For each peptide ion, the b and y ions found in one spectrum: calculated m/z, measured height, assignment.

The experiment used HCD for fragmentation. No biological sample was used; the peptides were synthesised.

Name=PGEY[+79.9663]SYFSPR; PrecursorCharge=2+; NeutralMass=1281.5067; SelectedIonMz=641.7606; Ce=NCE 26
x=155.0815 y=32.0 "b2"
x=175.1190 y=13.0 "y1"
x=272.1717 y=52.0 "y2"
x=284.1241 y=36.0 "b3"
x=359.2037 y=90.0 "y3"
x=506.2722 y=48.0 "y4"
x=527.1537 y=41.0 "b4"
x=564.7235 y=11.0 "y8^2+"
x=614.1858 y=11.0 "b5"
x=669.3355 y=28.0 "y5"
x=756.3675 y=52.0 "y6"
x=777.2491 y=16.0 "b6"
x=924.3175 y=28.0 "b7"
x=999.3972 y=48.0 "y7"
x=1011.3495 y=13.0 "b8"
x=1128.4398 y=29.0 "y8"
x=1185.4612 y=100.0 "y9"

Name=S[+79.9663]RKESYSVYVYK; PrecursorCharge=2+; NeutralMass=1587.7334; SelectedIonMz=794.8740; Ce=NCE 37
x=147.1128 y=55.0 "y1"
x=310.1761 y=100.0 "y2"
x=324.1068 y=3.0 "b2"
x=409.2445 y=18.0 "y3"
x=509.2237 y=2.0 "b8^2+"
x=572.3079 y=14.0 "y4"
x=711.3748 y=4.0 "y11^2+"
x=1017.4401 y=4.0 "b8"
x=1180.5034 y=3.0 "b9"
x=1265.6412 y=4.0 "y10"
x=1279.5719 y=4.0 "b10"

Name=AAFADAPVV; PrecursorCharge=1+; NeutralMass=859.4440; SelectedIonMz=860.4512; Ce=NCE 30
x=143.0815 y=3.0 "b2"
x=217.1547 y=9.0 "y2"
x=290.1499 y=29.0 "b3"
x=314.2074 y=100.0 "y3"
x=361.1870 y=11.0 "b4"
x=385.2445 y=18.0 "y4"
x=476.2140 y=38.0 "b5"
x=547.2511 y=20.0 "b6"
x=644.3038 y=5.0 "b7"
x=743.3723 y=2.0 "b8"

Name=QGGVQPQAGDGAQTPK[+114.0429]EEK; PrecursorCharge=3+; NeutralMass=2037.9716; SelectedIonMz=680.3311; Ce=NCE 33
x=147.1128 y=9.0 "y1"
x=186.0873 y=8.0 "b2"
x=243.1088 y=10.0 "b3"
x=276.1554 y=8.0 "y2"
x=324.1716 y=8.0 "y4^2+"
x=342.1772 y=22.0 "b4"
x=372.6980 y=13.0 "y5^2+"
x=405.1980 y=4.0 "y3"
x=423.2218 y=6.0 "y6^2+"
x=470.2358 y=35.0 "b5"
x=567.2885 y=4.0 "b6"
x=608.7938 y=4.0 "y10^2+"
x=637.3046 y=2.0 "y11^2+"
x=647.3359 y=8.0 "y4"
x=695.3471 y=8.0 "b7"
x=744.3887 y=100.0 "y5"
x=766.3842 y=6.0 "b8"
x=785.3788 y=40.0 "y14^2+"
x=823.4057 y=4.0 "b9"
x=845.4363 y=47.0 "y6"
x=973.4949 y=14.0 "y7"
x=1044.5320 y=8.0 "y8"
x=1066.4912 y=4.0 "b12"
x=1101.5535 y=20.0 "y9"
x=1216.5804 y=14.0 "y10"
x=1273.6019 y=21.0 "y11"
x=1344.6390 y=21.0 "y12"

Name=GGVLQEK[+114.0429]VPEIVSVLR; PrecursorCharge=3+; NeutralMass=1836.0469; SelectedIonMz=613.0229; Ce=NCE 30
x=115.0502 y=1.0 "b2"
x=175.1190 y=6.0 "y1"
x=214.1186 y=20.0 "b3"
x=287.1896 y=2.0 "y5^2+"
x=288.2030 y=3.0 "y2"
x=327.2027 y=8.0 "b4"
x=387.2714 y=6.0 "y3"
x=413.7245 y=4.0 "b7^2+"
x=455.2613 y=5.0 "b5"
x=456.7793 y=86.0 "y8^2+"
x=463.2587 y=2.0 "b8^2+"
x=474.3035 y=39.0 "y4"
x=506.3135 y=3.0 "y9^2+"
x=573.3719 y=45.0 "y5"
x=576.3064 y=1.0 "b10^2+"
x=584.3038 y=7.0 "b6"
x=627.3824 y=1.0 "y10^2+"
x=632.8484 y=1.0 "b11^2+"
x=686.4559 y=42.0 "y6"
x=691.9037 y=2.0 "y11^2+"
x=755.9330 y=2.0 "y12^2+"
x=812.4750 y=6.0 "y13^2+"
x=815.4985 y=23.0 "y7"
x=826.4418 y=17.0 "b7"
x=912.5513 y=100.0 "y8"
x=925.5101 y=33.0 "b8"
x=1011.6197 y=5.0 "y9"
x=1151.6055 y=6.0 "b10"

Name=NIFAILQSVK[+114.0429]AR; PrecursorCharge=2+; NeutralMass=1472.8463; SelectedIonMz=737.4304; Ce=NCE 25
x=175.1190 y=32.0 "y1"
x=228.1343 y=35.0 "b2"
x=246.1561 y=32.0 "y2"
x=375.2027 y=26.0 "b3"
x=446.2398 y=55.0 "b4"
x=488.2939 y=42.0 "y3"
x=559.3239 y=43.0 "b5"
x=623.8669 y=34.0 "y10^2+"
x=672.4079 y=29.0 "b6"
x=674.3944 y=54.0 "y5"
x=802.4530 y=100.0 "y6"
x=915.5370 y=81.0 "y7"
x=1028.6211 y=52.0 "y8"
x=1099.6582 y=47.0 "y9"
x=1246.7267 y=45.0 "y10"